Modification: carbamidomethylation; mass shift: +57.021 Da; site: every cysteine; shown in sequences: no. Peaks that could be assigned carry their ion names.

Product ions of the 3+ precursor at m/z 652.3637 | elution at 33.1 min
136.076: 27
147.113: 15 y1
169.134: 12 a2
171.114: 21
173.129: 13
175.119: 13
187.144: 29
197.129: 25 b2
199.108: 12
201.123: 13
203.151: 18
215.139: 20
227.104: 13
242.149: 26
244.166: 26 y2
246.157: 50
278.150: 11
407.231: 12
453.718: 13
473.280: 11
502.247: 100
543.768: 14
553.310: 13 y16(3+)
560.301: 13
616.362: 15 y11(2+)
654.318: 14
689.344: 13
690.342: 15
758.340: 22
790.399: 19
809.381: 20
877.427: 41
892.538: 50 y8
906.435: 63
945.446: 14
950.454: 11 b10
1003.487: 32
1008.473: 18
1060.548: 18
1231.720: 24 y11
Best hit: VPTPSNGAPEIPARPQVPK (good)
Modified residues: none; Elemental formula: C87H143N25O26; Theoretical neutral mass: 1954.0636 Da; Error: +2.9 ppm; Share of listed intensity explained: 21%; Backbone bonds with an ion: 7 of 18; Precursor neutral mass: 1954.069 Da; Stretches of unproven order: V1-P2, P4-A8, P9-E10, P12-V17

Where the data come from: Cleavage enzyme: trypsin. MS/MS fragmentation: HCD.